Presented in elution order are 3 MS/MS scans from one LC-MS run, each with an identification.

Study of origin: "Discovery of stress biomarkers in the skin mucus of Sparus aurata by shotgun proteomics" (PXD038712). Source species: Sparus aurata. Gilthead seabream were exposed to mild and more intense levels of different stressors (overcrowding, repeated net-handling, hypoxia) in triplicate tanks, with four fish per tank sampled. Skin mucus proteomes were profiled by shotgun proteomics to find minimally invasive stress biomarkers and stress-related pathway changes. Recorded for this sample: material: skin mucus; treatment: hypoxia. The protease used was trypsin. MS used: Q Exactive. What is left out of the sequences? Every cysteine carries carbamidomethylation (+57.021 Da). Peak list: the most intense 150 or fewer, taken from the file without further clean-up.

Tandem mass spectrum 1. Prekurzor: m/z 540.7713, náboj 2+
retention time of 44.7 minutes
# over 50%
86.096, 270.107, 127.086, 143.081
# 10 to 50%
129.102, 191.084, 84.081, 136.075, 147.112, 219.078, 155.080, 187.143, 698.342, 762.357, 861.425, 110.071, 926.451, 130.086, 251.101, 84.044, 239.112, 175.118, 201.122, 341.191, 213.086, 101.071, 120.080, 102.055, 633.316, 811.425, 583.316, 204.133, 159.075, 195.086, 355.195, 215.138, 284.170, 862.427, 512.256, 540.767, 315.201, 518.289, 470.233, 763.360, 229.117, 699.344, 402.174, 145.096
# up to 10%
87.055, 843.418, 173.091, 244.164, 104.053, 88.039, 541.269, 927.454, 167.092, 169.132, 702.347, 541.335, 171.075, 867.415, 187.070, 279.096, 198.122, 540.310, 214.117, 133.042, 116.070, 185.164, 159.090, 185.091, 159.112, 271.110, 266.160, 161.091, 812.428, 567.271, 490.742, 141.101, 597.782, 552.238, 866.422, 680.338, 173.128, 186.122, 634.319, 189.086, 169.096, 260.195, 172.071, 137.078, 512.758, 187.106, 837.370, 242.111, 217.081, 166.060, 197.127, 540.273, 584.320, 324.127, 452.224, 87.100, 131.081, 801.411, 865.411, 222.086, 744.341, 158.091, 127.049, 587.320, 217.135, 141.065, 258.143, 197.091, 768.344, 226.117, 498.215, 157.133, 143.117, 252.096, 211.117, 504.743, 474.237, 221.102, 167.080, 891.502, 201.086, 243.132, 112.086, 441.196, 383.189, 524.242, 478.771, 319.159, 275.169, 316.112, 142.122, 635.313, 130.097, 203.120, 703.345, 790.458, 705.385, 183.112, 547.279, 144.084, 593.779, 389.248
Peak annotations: imm(L/I) (86.096); b3 (270.107); a2 (127.086); y1-H2O (129.102); imm(K-NH3) (84.081); y1 (147.112); b2 (155.080); y6 (698.342); imm(H) (110.071); y8 (926.451); y1-NH3 (130.086); imm(E-H2O) (84.044); y3 (341.191); imm(E) (102.055); y7 (811.425); y5 (583.316); a4 (355.195); y2 (284.170); y9^2 (512.256); parent^2 (540.767); y4 (470.233); y6 M+1 (699.344); imm(D) (88.039); parent^2 M+1 (541.269); y8 M+1 (927.454); b3 M+1 (271.110); y2-H2O (266.160); y7 M+1 (812.428); y6-H2O (680.338); y9^2 M+1 (512.758); a3 (242.111); y5 M+1 (584.320); internal-EGH (324.127); y4-H2O (452.224); imm(L/I) M+1 (87.100); b5 (498.215); b3-H2O (252.096); internal-PDLD (441.196); b4 (383.189)
Putative peptide: GPDLDIEGHK (confident)
Modifications: none
Calculated mass: 1079.5247 Da
Precursor error: +3.1 ppm
Bond coverage: 9 of 9
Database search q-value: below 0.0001
Species: Sparus aurata
Neutral mass: 1079.528 Da

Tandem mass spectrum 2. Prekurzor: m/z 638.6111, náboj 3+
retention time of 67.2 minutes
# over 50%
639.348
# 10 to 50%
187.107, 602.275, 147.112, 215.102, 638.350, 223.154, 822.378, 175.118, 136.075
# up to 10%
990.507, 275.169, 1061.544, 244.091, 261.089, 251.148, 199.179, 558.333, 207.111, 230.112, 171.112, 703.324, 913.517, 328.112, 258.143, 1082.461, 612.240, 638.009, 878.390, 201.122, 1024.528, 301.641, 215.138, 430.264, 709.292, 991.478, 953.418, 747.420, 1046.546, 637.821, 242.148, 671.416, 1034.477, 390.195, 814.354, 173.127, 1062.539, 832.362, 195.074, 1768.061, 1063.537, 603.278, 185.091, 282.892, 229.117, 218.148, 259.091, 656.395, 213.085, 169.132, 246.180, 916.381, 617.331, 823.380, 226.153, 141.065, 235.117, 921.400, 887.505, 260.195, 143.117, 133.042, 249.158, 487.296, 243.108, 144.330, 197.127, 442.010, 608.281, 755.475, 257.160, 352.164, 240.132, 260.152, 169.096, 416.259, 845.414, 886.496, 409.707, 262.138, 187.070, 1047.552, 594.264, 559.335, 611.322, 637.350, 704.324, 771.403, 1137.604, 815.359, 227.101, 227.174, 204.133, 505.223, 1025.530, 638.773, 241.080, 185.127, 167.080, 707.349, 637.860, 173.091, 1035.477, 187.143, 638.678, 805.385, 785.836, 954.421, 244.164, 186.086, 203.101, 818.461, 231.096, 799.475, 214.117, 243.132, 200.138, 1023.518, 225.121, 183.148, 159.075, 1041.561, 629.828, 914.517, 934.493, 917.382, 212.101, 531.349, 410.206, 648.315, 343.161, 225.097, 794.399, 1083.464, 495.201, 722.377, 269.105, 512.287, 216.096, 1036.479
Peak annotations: y5 (602.275); y1 (147.112); b7 (822.378); y2 (275.169); y6 (703.324); internal-PDD (328.112); y2-NH3 (258.143); b9 (1082.461); y5^2 (301.641); y12-H2O^2 (709.292); b8 (953.418); y3 (390.195); y7-H2O (814.354); y7 (832.362); y5 M+1 (603.278); b7 M+1 (823.380); b5 (608.281); y2-H2O (257.160); y6^2 (352.164); internal-PHMEV (594.264); y6 M+1 (704.324); y7-H2O M+1 (815.359); y4 (505.223); b6 (707.349); b8 M+1 (954.421); a2 (183.148); y6-H2O^2 (343.161); b9 M+1 (1083.464); internal-PHME (495.201)
Putative peptide: IPHMEVDMEETPDDQK (confident)
Modifications: none
Calculated mass: 1912.8183 Da
Precursor error: -3.6 ppm
Bond coverage: 11 of 15
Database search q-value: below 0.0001
Species: Sparus aurata
Neutral mass: 1912.811 Da
Looks chimeric with: DVAGDASESALLK [z=2] - b2 (215.102); y2 (260.195); y5 (531.349); y7 (747.420); y8 (818.461); y10 (990.507); y11 (1061.544)

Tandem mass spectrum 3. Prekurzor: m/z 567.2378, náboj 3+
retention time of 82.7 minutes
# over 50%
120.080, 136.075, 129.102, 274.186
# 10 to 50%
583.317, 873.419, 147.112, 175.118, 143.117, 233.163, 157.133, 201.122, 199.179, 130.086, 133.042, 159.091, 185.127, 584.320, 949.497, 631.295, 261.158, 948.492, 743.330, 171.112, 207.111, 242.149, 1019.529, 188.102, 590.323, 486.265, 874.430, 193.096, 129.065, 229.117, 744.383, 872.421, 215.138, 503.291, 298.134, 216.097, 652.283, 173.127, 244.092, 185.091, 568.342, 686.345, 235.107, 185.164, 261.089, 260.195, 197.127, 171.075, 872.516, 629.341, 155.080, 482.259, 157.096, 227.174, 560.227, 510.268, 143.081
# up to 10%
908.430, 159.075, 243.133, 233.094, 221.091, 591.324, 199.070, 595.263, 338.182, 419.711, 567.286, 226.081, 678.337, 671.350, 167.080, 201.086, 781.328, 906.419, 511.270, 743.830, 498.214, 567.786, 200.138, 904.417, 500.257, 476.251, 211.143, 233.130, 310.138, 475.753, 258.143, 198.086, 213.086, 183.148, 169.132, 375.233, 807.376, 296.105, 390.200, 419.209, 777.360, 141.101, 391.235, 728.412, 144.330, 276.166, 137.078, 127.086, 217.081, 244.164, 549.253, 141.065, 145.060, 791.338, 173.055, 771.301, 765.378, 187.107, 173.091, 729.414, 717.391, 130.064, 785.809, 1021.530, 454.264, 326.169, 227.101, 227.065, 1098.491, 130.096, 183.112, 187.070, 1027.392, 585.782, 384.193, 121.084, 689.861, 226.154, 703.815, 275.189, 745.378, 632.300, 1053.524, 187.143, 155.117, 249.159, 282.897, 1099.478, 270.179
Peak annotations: imm(Y) (136.075); y1 (175.118); a1 (133.042); y4^2 (298.134); y5 (652.283); b4 (560.227); y4 (595.263); y2 (338.182); y6 (781.328); y3 (498.214); a2 (296.105); imm(Y) M+1 (137.078); y8 (1027.392)
Putative peptide: CYVHIMDEGPCYR (probable)
Modifications: only the fixed ones
Calculated mass: 1698.6953 Da
Precursor error: -2.2 ppm
Bond coverage: 8 of 12
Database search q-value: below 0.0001
Species: Sparus aurata
Neutral mass: 1698.692 Da